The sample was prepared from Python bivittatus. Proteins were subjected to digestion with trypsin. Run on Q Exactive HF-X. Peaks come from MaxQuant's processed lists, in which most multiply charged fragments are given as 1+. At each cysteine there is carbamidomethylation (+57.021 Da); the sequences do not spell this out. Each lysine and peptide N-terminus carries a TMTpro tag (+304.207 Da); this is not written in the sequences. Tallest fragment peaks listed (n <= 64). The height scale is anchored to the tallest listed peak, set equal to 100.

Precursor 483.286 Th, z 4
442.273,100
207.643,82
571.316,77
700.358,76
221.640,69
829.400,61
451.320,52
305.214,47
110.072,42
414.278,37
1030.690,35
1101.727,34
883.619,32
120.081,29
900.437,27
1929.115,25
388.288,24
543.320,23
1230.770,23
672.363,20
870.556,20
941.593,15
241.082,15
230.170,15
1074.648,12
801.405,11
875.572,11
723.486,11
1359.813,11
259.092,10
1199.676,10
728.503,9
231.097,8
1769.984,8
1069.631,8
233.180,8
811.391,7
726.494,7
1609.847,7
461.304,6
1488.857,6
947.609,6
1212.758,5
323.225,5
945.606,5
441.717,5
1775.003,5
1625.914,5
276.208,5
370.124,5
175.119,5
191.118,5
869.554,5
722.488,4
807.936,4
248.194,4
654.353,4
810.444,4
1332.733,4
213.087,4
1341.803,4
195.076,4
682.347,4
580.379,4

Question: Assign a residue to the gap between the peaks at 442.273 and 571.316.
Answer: Here the gap is 129.043, a match for glutamate (E) with its residue mass of 129.043.

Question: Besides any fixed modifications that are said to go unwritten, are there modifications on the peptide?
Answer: No, none.

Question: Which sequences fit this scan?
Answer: HEEEAFKK 99%

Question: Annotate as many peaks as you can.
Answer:
- y1 +K, 451.320
- y2 +K, 883.619
- y3 +F, 1030.690
- y4 +A, 1101.727
- y5 +E, 1230.770
- y6 +E, 1359.813
- y7 +E, 1488.857
- b1 +H, 442.273
- b1++, 221.640
- b2 +E, 571.316
- b3 +E, 700.358
- b4 +E, 829.400
- b5 +A, 900.437
- y5-H2O, 1212.758
- y6-H2O, 1341.803
- b3-H2O, 682.347
- b4-H2O, 811.391
- b5-H2O++, 441.717
- a1, 414.278
- a2, 543.320
- a3, 672.363
- a4, 801.405
- internal EE-CO, 231.097
- internal EE-H2O, 241.082
- internal EE, 259.092
- internal FK, 580.379
- imm H, 110.072
- imm F, 120.081
- cleaved tag, 305.214

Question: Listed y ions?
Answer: y1, y2, y3, y4, y5, y6 and y7.

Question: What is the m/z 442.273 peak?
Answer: The ion b1 accounts for m/z 442.273: the first residue (H), charge 1+.